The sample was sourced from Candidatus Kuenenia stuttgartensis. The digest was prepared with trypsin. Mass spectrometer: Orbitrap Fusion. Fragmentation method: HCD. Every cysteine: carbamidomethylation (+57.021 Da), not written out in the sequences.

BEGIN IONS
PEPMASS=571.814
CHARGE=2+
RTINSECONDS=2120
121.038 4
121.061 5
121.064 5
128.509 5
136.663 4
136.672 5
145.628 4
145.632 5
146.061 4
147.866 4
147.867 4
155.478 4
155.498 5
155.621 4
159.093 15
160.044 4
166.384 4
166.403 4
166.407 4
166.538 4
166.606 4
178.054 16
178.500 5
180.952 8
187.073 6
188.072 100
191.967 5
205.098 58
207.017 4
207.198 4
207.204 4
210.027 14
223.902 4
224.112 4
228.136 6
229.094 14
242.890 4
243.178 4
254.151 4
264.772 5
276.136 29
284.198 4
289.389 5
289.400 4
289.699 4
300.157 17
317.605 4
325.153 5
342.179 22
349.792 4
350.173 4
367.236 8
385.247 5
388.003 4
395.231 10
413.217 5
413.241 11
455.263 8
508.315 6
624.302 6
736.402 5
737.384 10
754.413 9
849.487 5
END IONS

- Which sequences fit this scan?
  EGILINNIAW, very high

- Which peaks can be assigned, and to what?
  205.098 [y_1], 276.136 [y_2], 187.073 [b_2], 300.157 [b_3], 413.241 [b_4], 754.413 [b_7], 395.231 [b_4-H2O], 508.315 [b_5-H2O], 736.402 [b_7-H2O], 737.384 [b_7-NH3], 849.487 [b_8-H2O], 385.247 [a_4], 284.198 [GIL internal], 342.179 [INN internal], 413.217 [NNIA internal], 455.263 [LINN internal], 159.093 [immonium W]

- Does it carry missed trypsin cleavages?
  No, none.

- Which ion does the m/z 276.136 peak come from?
  m/z: 276.136 | Ion: y_2 | Description: the last 2 residues (AW), charge 1+

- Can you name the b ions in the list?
  b2, b3, b4 and b7.

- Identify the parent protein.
  NAD(P)-binding domain-containing protein (KSMBR1_3617, Q1Q0I9, Kuenenia stuttgartiensis), residues 153 to 162 (shared; other genes: 1).